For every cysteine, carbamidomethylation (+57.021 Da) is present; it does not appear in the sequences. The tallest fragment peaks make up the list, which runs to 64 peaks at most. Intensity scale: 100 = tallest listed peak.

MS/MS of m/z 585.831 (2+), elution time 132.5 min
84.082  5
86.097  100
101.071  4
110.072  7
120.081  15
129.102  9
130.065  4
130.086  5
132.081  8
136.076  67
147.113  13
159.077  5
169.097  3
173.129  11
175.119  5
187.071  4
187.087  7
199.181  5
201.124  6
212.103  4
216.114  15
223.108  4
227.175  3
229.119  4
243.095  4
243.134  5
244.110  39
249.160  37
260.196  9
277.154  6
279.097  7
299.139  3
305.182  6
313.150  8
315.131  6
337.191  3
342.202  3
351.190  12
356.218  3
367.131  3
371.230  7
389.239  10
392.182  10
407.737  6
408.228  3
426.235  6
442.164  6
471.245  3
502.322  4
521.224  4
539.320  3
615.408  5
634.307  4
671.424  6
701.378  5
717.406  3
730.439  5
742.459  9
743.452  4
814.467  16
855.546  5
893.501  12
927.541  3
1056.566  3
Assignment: GWLPNTLLEK, 0.85
Elemental formula: C55H87N13O15
Explained intensity: 42%
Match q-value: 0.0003
Species: Caenorhabditis elegans
Observed mass: 1169.647 Da
Residues the ladder does not order: G1-W2, N5-T6, L8-E9
Annotated peaks: 84.08: Imm-K-NH3, 86.10: Imm-L/I, 129.10: y1-H2O, 130.09: y1-NH3, 147.11: y1, 216.11: a2, 244.11: b2, 313.15: int PNT, 356.22: int LLE, 371.23: y3-H2O, 389.24: y3, 407.74: y7(2+), 426.24: int LPNT, 502.32: y4, 539.32: int PNTLL, 717.41: y6, 814.47: y7, 927.54: y8
Likely interfering peptide: IYYDLIELK, 2+, precursor 585.33. Ions: 260.20: y2, 277.15: b2, 615.41: y5, 730.44: y6, 893.50: y7, 1056.57: y8

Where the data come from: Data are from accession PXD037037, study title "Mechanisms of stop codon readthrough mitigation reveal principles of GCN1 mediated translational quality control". Species in the dataset: Caenorhabditis elegans and Homo sapiens. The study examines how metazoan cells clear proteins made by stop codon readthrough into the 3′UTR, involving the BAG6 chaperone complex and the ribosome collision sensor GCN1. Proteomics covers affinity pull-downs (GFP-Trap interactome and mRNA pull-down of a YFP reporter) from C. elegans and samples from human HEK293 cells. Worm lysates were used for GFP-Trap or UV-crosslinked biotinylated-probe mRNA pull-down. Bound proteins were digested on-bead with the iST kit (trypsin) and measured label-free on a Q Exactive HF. The protease used was trypsin. Instrument: Q Exactive HF (fragmentation by HCD).